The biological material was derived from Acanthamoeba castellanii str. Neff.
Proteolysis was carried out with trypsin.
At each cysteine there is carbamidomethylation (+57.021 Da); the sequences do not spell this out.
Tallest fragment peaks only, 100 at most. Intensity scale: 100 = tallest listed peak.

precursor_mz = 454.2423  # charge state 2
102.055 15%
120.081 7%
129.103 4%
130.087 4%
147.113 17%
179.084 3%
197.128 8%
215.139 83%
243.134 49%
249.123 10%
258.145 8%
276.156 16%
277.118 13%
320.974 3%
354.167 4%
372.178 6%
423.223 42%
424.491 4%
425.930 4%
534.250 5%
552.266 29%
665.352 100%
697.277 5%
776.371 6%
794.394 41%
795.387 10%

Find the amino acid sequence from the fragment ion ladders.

The precursor ion at m/z 454.2423 carries charge 2+, so its neutral mass is 906.470 Da.

The y series goes from the C-terminus, and its starting value is water plus a proton (19.018):
y1 147.113: +128.095 = K
y2 276.156: +129.043 = E
y3 423.223: +147.067 = F
y4 552.266: +129.043 = E
y5 665.352: +113.086 = L/I
y6 794.394: +129.042 = E
Spacing between the final y ion and MH+: 113.08 = L/I

Assigned peptide LEIEFEK, theoretical mass 906.470 Da. The steps do not tell L from I, so the letters chosen there are not shown by the ladders.

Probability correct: 99%
Fragment matches: 665.352: y(5) | 215.139: a(2) | 243.134: b(2) | 423.223: y(3) | 794.394: y(6) | 552.266: y(4) | 147.113: y(1) | 276.156: y(2) | 102.055: imm. E | 277.118: int(EF) | 249.123: int(EF-28) | 258.145: y(2)-18 | 120.081: imm. F | 372.178: int(EIE) | 534.250: y(4)-18 | 130.087: y(1)-17 | 354.167: int(EIE-18) | 129.103: y(1)-18